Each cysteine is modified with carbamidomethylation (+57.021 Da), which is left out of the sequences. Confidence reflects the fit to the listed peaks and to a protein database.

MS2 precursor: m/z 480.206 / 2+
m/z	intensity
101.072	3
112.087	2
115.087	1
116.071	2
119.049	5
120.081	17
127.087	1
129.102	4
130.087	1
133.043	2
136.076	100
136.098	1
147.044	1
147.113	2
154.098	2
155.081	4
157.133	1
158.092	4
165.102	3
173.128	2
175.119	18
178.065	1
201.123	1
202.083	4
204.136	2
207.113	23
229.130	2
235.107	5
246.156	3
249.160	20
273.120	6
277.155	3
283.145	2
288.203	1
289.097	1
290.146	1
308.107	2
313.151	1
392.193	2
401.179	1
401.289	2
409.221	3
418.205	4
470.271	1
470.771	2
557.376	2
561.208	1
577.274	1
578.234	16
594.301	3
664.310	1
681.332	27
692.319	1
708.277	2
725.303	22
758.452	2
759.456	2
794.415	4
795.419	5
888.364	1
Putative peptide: AYFCQDR [very high]
Elemental formula: C41H58N12O13S
Theoretical neutral mass: 958.3967 Da
Backbone bonds with an ion: 6 of 6
Neutral mass: 958.397 Da
Order taken from the database: none
Explained peaks:
  101.072 imm Q
  112.087 imm R-17
  120.081 imm F
  133.043 imm C(cam)
  136.076 imm Y
  158.092 y1-17
  175.119 y1
  207.113 a2
  235.107 b2
  273.120 y2-17
  289.097 int CQ
  290.146 y2
  308.107 int FC
  401.179 y3-17
  418.205 y3
  561.208 y4-17
  578.234 y4
  708.277 y5-17
  725.303 y5
  888.364 y6
Looks chimeric with: YLSNAYAR [z=2] - y2 246.156, b2 277.155, y3 409.221, y5 594.301, y6 681.332, y7 794.415

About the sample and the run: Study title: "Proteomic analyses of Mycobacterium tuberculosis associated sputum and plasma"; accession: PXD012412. The study's record names Mycobacterium tuberculosis and Homo sapiens. Conditions of this sample: extract: FASP tryptic digest. Protease used: trypsin. The mass spectrometer used was Q Exactive, with HCD as the fragmentation method.